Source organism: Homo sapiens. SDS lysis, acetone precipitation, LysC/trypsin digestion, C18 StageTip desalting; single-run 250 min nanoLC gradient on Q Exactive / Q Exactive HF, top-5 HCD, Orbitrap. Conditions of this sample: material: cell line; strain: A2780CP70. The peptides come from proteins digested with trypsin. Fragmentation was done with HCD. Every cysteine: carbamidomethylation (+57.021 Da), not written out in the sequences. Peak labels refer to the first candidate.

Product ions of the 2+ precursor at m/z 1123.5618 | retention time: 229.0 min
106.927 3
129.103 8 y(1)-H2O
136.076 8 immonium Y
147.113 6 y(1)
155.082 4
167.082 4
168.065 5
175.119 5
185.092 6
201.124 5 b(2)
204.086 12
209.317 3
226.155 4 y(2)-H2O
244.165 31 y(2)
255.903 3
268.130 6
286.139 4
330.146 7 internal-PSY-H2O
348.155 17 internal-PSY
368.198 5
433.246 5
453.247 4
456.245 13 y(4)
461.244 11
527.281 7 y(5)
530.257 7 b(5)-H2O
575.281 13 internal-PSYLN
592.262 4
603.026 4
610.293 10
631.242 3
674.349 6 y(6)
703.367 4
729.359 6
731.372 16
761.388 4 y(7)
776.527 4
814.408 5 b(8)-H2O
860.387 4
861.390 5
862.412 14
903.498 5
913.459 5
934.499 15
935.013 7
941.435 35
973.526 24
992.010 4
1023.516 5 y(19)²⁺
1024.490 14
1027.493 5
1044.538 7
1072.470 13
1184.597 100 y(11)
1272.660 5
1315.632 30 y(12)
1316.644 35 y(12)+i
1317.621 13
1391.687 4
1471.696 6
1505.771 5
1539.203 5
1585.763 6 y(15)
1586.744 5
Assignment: SLPSYLNGVMPPTQSFAPDPK - 99%
Mods: none
Formula: C102H156N24O31S
Calculated mass: 2245.1089 Da
Precursor error: +0.1 ppm
Intensity explained: 49%
Protein match: ERBB receptor feedback inhibitor 1 (ERRFI1, Q9UJM3)
Position in protein: 337-357
Taxon: Homo sapiens
Residues whose order the peaks leave open: S1-L2, P3-L6, N7-V9, P11-Q14, P18-D19